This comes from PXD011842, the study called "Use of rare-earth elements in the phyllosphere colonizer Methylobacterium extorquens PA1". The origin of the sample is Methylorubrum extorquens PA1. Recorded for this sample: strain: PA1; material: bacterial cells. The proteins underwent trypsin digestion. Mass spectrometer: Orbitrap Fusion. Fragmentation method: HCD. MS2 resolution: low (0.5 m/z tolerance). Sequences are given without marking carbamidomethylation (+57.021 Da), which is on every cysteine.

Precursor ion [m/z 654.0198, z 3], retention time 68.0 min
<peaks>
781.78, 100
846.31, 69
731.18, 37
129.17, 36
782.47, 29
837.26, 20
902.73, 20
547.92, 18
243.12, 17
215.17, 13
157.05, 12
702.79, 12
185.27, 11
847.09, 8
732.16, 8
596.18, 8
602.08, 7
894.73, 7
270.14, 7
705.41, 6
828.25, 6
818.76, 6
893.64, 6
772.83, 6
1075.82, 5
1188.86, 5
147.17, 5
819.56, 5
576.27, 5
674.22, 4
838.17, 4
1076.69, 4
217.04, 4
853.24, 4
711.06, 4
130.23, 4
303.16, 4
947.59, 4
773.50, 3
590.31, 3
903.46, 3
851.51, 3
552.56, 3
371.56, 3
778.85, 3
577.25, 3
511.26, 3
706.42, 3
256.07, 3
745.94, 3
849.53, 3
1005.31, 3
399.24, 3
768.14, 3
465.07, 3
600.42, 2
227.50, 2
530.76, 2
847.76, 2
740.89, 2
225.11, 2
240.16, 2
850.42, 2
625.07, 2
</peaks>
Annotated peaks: 129.17 is a_2 or y_1-H2O, 147.17 is y_1, 157.05 is b_2, 399.24 is b_4, 674.22 is y_12 2+, 702.79 is y_13 2+, 705.41 is y_6, 706.42 is y_6 isotope, 731.18 is y_14 2+, 781.78 is y_15 2+, 818.76 is y_7, 837.26 is y_16-H2O 2+, 846.31 is y_16 2+, 902.73 is y_17 2+, 1075.82 is y_9, 1188.86 is y_10
Best hit: GVIETGGGTIEKIESWGVK [99%]
Chemical formula: C87H142N22O29
Precursor mass error: +3.2 ppm
Matched intensity: 57%
Backbone bonds with an ion: 11 of 18
Source protein: Small ribosomal subunit protein bS6 (rpsF, A9W8G4)